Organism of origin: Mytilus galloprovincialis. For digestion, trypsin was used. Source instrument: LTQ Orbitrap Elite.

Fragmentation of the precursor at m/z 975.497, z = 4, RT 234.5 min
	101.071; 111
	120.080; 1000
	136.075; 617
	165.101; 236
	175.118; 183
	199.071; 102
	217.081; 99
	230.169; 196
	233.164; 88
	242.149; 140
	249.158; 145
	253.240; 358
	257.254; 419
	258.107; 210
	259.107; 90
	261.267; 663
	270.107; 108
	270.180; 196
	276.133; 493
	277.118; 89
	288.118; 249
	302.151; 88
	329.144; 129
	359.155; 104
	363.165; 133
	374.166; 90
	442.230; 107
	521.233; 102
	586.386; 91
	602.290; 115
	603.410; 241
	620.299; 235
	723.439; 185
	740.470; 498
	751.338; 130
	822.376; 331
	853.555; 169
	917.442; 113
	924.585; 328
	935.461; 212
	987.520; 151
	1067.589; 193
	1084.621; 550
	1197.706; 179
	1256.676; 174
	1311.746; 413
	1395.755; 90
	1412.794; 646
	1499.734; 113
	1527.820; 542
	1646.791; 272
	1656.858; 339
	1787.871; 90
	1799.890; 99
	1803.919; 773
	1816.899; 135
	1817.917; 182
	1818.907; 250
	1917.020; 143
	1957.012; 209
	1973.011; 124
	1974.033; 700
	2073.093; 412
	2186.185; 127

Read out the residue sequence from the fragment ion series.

The 4+ precursor at m/z 975.497 corresponds to a neutral mass of 3897.959 Da.

y series read C-terminus first; origin at water plus a proton (19.018):
y1 175.118: +156.100 = R
y3 603.410: +428.292 = a gap, perhaps A + K(+229.16)
y4 740.470: +137.060 = H
y5 853.555: +113.085 = L/I
y6 924.585: +71.030 = A
y7 1084.621: +160.036 = C(+57.02)
y8 1197.706: +113.085 = L/I
y9 1311.746: +114.040 = N
y10 1412.794: +101.048 = T
y11 1527.820: +115.026 = D
y12 1656.858: +129.038 = E
y13 1803.919: +147.061 = F
y14 1917.020: +113.101 = L/I
y15 1974.033: +57.013 = G
y16 2073.093: +99.060 = V
y17 2186.185: +113.092 = L/I
MH+ minus the last y ion: 1712.78 = residues left unassigned

Beginning at a proton (1.007), read the b ions from the N-terminus:
b2 276.133: +275.126 = a gap, perhaps F + Q
b3 363.165: +87.032 = S
b5 521.233: +158.068 = a gap, perhaps A + S, or G + T
b6 620.299: +99.066 = V
b7 751.338: +131.039 = M
b8 822.376: +71.038 = A
b9 935.461: +113.085 = L/I

Given the precursor mass, the b ion at 935.461 and the y ion at 2186.185 break bonds that are 778.33 apart: residues left unassigned

What the steps support is <275.126>S<158.068>VMAL<778.33>LVGLFEDTNLC[Carbamidomethyl]ALH<428.292>R; they leave the rest open. Mass does not tell L from I, so L stands for either.

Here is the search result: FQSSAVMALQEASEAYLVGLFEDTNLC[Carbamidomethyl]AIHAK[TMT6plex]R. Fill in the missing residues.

275.126: FQ, 275.127 by calculation
158.068: SA, 158.069 by calculation
778.33: QEASEAY, 778.313 by calculation
428.292: AK[TMT6plex], 428.295 by calculation
Peptide mass: 3897.960 Da (calculated).

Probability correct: 99%
Fragment assignments:
y1	175.118
y3	603.410
y4	740.470
y5	853.555
y6	924.585
y7	1084.621
y8	1197.706
y9	1311.746
y10	1412.794
y11	1527.820
y12	1656.858
y13	1803.919
y14	1917.020
y15	1974.033
y15²⁺	987.520
y16	2073.093
y17	2186.185
b2	276.133
b3	363.165
b5	521.233
b6	620.299
b7	751.338
b8	822.376
b9	935.461
y3-NH3	586.386
y4-NH3	723.439
y7-NH3	1067.589
y10-NH3	1395.755
y15-NH3	1957.012
b2-NH3	259.107
b6-H2O	602.290
b9-H2O	917.442
internal SE-H2O	199.071
internal SE	217.081
internal LQ	242.149
internal QE	258.107
internal EAS-H2O	270.107
internal LVG	270.180
internal FE	277.118
internal EAS	288.118
internal AVM	302.151
internal QEA	329.144
internal ASEA	359.155
internal QSSA	374.166
internal ALQE	442.230
imm. Q	101.071
imm. F	120.080
imm. Y	136.075
whole tag	230.169